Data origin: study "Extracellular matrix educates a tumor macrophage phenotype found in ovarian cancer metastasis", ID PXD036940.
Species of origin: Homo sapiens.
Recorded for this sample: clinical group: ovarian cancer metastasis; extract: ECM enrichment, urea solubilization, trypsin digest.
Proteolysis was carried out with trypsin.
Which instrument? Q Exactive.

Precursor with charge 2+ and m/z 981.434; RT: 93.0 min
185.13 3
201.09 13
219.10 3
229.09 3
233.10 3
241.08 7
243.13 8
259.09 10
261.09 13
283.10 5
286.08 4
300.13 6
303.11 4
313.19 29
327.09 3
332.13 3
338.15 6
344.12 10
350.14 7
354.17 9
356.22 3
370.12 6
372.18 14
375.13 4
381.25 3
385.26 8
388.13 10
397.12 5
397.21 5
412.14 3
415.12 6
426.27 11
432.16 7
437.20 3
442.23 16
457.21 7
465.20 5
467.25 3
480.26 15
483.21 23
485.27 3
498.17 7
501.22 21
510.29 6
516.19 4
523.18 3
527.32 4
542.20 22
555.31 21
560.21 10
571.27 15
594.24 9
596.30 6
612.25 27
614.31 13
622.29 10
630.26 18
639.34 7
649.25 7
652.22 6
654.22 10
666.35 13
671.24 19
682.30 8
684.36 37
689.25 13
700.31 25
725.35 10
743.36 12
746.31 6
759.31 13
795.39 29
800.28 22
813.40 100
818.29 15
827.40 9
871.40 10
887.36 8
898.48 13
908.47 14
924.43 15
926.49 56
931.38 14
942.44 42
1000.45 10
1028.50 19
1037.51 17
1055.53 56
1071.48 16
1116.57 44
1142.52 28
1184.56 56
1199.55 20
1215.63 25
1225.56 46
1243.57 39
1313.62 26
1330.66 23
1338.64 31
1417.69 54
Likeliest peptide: IAQLEEELEEEQGNMEA
Probability correct: 99%
PTMs: none
Matched intensity: 39%
Backbone bonds with an ion: 12 of 16
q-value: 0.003
Source protein: Myosin-11 (MYH11, P35749)
Taxon: Homo sapiens
Precursor neutral mass: 1960.853 Da
Peak identities:
185.13	b2
201.09	y2-H2O
219.10	y2
300.13	int. QGN
303.11	int. GNM
313.19	b3
332.13	y3-H2O
350.14	y3
354.17	int. LEE-H2O
370.12	int. EEE-H2O
372.18	int. LEE
375.13	int. NME
388.13	int. EEE
426.27	b4
432.16	int. GNME
442.23	int. AQLE
501.22	int. LEEE
516.19	int. EEEQ
527.32	a5
555.31	b5
666.35	b6-H2O
684.36	b6
795.39	b7-H2O
813.40	b7
898.48	a8
908.47	b8-H2O
926.49	b8
1037.51	b9-H2O
1055.53	b9
1184.56	b10
1313.62	b11